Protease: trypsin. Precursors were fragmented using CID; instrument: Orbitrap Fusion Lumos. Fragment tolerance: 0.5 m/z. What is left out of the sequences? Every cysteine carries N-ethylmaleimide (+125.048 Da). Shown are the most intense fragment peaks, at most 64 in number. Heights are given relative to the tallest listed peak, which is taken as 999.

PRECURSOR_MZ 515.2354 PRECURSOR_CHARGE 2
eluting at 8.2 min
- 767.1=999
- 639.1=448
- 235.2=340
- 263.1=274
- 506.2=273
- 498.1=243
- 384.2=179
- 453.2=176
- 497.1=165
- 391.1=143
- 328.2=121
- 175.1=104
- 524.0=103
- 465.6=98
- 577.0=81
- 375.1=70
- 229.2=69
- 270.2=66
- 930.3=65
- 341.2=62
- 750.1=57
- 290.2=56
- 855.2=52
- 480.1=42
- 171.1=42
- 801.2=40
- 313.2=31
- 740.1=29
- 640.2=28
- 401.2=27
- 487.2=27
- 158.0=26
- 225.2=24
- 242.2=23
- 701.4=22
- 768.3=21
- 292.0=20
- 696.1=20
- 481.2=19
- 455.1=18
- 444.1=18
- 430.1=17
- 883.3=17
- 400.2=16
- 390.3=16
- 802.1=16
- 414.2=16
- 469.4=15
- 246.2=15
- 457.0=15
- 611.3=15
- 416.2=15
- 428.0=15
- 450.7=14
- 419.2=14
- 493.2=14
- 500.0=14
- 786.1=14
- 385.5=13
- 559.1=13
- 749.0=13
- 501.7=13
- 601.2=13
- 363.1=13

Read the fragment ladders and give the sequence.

The neutral mass calculated from the precursor m/z 515.2354 and charge 2+ is 1028.456 Da.

y ions: C-terminus first, starting mass water plus a proton (19.018):
y1 175.1: +156.1 = R
y2 290.2: +115.1 = D
y3 453.2: +163.0 = Y
y4 524.0: +70.8 = A
y5 639.1: +115.1 = D
y6 767.1: +128.0 = K/Q
y7 930.3: +163.2 = Y
End of the y ladder to MH+: 99.2 = V

b ions read from the N-terminal end; the starting point is a proton (1.007):
b2 263.1: +262.1 = tentatively D + F, or D + M(+15.99), or M + M, or V + Y, order unknown
b3 391.1: +128.0 = K/Q
b? 577.0: +185.9 = tentatively W, or A + D, or E + G, or S + V, order unknown
b? 740.1: +163.1 = Y
b? 855.2: +115.1 = D
Last b ion to MH+ minus water: 156.3 = R

Matched to VYQDAYDR, 1028.456 Da calc. The masses do not tell K from Q, so that choice is not read from the ladders.

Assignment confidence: 99%
What each peak is:
* 158.0 = y1-NH3
* 175.1 = y1
* 235.2 = a2
* 263.1 = b2
* 290.2 = y2
* 384.2 = y6 2+
* 391.1 = b3
* 453.2 = y3
* 465.6 = y7 2+
* 524.0 = y4
* 577.0 = b5
* 639.1 = y5
* 640.2 = y5 M+1
* 740.1 = b6
* 750.1 = y6-NH3
* 767.1 = y6
* 768.3 = y6 M+1
* 855.2 = b7
* 930.3 = y7